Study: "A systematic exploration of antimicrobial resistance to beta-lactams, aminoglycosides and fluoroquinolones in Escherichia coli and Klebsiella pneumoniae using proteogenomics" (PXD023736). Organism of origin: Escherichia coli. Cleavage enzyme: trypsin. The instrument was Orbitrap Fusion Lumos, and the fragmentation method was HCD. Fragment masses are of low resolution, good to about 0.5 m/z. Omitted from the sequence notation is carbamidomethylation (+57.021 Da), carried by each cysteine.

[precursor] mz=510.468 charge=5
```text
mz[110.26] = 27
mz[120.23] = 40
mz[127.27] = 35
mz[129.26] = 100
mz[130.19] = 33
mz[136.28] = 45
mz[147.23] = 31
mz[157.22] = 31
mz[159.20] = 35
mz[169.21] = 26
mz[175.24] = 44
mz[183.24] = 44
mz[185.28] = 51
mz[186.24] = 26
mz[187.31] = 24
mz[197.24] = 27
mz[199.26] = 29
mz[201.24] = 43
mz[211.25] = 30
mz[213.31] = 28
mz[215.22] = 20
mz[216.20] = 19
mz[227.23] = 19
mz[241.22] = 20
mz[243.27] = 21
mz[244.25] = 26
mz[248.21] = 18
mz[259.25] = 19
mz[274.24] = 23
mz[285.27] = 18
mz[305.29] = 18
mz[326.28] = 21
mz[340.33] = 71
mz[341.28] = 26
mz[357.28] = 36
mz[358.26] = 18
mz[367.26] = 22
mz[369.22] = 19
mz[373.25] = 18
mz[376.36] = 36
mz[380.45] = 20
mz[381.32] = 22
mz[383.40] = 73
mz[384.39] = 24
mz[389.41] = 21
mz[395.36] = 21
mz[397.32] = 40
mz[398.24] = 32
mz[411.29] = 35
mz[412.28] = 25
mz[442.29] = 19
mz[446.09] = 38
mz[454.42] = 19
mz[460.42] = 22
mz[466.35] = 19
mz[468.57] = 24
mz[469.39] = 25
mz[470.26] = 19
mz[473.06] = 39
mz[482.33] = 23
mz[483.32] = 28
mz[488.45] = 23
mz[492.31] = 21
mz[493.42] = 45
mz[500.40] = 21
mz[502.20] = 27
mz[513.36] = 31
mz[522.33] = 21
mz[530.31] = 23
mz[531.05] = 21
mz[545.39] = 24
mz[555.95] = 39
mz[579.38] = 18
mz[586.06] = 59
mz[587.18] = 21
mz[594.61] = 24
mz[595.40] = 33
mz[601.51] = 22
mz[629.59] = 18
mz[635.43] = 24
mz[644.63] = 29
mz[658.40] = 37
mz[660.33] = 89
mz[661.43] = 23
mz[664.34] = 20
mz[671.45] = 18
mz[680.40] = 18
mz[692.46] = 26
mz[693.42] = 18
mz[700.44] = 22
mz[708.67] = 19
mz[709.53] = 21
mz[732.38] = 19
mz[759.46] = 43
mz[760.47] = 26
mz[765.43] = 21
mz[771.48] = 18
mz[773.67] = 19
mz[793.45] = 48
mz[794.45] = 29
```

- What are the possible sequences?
  TGDVIHGLPLEEVEDGKVFHAGTK
Match confidence: high, 99%

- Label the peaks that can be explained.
  147.23  y1
248.21  y2
305.29  y3
376.36  y4
513.36  y5
660.33  y6
759.46  y7
644.63  y12(2+)
773.67  y14(2+)
159.20  b2
274.24  b3
373.25  b4
680.40  b7
793.45  b8
397.32  b8(2+)
473.06  y13(3+) or y9(2+)
110.26  Imm-H
120.23  Imm-F
661.43  y6 isotope
760.47  y7 isotope
794.45  b8 isotope